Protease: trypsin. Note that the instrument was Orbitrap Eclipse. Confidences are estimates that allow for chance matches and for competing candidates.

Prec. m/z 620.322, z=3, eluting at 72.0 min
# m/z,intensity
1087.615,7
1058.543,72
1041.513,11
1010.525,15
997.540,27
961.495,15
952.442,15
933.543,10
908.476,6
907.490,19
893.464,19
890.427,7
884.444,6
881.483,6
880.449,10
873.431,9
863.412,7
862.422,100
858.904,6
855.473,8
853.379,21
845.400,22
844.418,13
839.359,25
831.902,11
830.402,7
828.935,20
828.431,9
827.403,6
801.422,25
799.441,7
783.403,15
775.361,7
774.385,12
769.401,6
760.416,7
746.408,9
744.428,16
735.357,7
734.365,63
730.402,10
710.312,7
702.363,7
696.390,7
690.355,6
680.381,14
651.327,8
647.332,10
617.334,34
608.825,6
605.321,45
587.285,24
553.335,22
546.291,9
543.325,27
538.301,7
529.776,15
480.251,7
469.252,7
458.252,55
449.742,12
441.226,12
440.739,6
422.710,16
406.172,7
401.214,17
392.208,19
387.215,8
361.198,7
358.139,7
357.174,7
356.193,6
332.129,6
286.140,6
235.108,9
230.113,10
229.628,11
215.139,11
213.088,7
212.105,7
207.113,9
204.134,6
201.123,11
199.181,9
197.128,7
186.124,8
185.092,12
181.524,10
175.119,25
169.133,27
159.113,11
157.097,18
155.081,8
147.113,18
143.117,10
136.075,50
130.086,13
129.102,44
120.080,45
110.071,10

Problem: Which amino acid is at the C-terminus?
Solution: Arginine, i.e. R.

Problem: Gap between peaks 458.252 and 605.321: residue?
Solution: Between the peaks lies a gap of 147.069, matching phenylalanine (F), for which the residue mass is 147.068.

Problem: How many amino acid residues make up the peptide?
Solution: Peptide length = 15 residues.

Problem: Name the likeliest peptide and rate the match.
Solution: LKEVM[+15.9949]PSPVQEFPWR, 99%

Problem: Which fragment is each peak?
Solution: imm. F at 120.080 | PS-CO internal at 157.097 | PV-CO internal at 169.133 | y1 at 175.119 | PS internal at 185.092 | PV internal at 197.128 | y3^2 at 229.628 | M[+15.9949]PS internal at 332.129 | y2 at 361.198 | b7-H2O^2 at 392.208 | b7^2 at 401.214 | y6-H2O^2 at 422.710 | b8-H2O^2 at 440.739 | y3-NH3 at 441.226 | b8^2 at 449.742 | y3 at 458.252 | y8^2 at 529.776 | b5-CH4SO at 553.335 | y4 at 605.321 | b5 at 617.334 | y5 at 734.365 | b7-H2O at 783.403 | b7 at 801.422 | y6-H2O at 844.418 | y6-NH3 at 845.400 | y6 at 862.422 | y14^2 at 873.431 | b9-CH4SO at 933.543 | y7 at 961.495 | b9 at 997.540 | y8-NH3 at 1041.513 | y8 at 1058.543

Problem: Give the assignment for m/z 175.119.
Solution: Assignment for m/z 175.119: y1, i.e. the last residue (R), charge 1+.